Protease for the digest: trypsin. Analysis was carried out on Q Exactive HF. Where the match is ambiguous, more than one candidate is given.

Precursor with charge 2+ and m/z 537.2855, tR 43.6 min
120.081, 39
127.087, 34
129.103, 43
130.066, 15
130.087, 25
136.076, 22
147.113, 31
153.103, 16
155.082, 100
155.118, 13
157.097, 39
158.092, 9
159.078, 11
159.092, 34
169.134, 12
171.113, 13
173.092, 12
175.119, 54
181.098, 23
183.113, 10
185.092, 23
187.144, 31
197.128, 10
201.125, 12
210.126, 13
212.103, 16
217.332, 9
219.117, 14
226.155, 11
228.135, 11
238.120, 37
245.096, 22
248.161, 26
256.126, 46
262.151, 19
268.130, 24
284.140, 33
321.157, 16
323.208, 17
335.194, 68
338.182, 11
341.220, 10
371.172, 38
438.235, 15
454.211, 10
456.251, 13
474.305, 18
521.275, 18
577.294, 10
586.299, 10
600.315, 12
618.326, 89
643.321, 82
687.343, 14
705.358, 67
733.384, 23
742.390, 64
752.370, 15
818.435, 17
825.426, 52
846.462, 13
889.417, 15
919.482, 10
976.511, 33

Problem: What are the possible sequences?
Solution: PGTISPWSTK
Match confidence: 0.99

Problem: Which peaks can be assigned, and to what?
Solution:
m/z 147.113: y1 +K
m/z 248.161: y2 +T
m/z 335.194: y3 +S
m/z 521.275: y4 +W
m/z 618.326: y5 +P
m/z 705.358: y6 +S
m/z 818.435: y7 +I
m/z 919.482: y8 +T
m/z 976.511: y9 +G
m/z 155.082: b2 +PG
m/z 456.251: b5 +TIS
m/z 129.103: y1-18
m/z 130.087: y1-17
m/z 600.315: y5-18
m/z 687.343: y6-18
m/z 238.120: b3-18
m/z 438.235: b5-18
m/z 127.087: a2
m/z 228.135: a3
m/z 157.097: internal-SP-28
m/z 159.078: internal-GT
m/z 183.113: internal-IS-18
m/z 185.092: internal-SP
m/z 201.125: internal-IS
m/z 284.140: internal-PW
m/z 371.172: internal-SPW
m/z 159.092: immonium W

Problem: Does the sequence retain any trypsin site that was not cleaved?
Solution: No missed cleavages.

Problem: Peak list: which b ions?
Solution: b2 and b5.

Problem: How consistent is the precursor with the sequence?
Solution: Calculation gives m/z 537.2849, hence an error of +1.1 ppm.